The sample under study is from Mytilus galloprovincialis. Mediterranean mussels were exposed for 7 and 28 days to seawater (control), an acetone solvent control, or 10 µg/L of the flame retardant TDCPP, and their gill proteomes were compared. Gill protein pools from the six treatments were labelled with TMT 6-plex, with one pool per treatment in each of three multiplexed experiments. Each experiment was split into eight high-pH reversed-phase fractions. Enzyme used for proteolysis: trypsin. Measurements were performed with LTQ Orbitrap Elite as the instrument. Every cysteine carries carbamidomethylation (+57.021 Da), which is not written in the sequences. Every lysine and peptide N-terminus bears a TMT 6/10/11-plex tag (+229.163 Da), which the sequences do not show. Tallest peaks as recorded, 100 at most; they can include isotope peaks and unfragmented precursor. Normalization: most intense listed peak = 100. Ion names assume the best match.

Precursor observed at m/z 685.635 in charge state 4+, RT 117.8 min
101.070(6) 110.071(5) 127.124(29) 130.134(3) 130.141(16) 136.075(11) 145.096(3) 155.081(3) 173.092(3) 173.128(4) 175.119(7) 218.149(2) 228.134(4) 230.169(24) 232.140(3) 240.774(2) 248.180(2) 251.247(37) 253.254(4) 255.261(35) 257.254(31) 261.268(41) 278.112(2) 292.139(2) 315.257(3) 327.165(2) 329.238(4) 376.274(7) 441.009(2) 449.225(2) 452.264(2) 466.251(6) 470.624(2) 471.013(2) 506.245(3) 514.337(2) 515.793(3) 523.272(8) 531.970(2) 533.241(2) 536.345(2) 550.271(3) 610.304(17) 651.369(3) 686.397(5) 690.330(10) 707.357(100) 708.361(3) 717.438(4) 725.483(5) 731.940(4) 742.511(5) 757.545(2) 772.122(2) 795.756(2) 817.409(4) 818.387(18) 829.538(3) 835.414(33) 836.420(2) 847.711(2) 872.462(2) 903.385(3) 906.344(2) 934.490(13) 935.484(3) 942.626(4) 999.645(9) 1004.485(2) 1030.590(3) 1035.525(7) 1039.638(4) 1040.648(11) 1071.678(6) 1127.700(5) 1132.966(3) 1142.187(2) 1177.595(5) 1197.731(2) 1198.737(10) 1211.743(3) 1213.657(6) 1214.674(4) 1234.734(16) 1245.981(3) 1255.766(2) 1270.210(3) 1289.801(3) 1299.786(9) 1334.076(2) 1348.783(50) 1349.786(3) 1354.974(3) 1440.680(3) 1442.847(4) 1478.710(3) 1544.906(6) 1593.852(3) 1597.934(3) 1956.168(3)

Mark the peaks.
175.119 y1; 232.140 y2; 466.251 y4; 523.272 y5; 610.304 y6; 707.357 y7; 835.414 y8; 934.490 y9; 1035.525 y10; 1177.595 y12; 942.626 b4; 1071.678 b5; 536.345 b5^2+; 1234.734 b6; 1348.783 b7; 449.225 y4-NH3; 506.245 y5-NH3; 690.330 y7-NH3; 817.409 y8-H2O; 818.387 y8-NH3; 1544.906 b9-H2O; 145.096 TA-CO internal; 155.081 GP internal; 173.092 TA internal; 228.134 NI internal; 278.112 YN internal; 292.139 GPH internal; 533.241 PSGPHG internal; 101.070 Q immonium; 110.071 H immonium; 136.075 Y immonium; 230.169 whole tag; 127.124 reporter ion; 130.134 reporter ion; 130.141 reporter ion; 708.361 y7 iso1; 836.420 y8 iso1; 1349.786 b7 iso1

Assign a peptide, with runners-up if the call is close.
1) KLLEEYNITAATVQPSGPHGR [confident]
Looks chimeric with: ENKEAIGQLTAQGLSPIKR (4+, m/z 685.91): 742.511 y4; 829.538 y5; 999.645 y7; 1030.590 b5; 1127.700 y8; 1198.737 y9; 1299.786 y10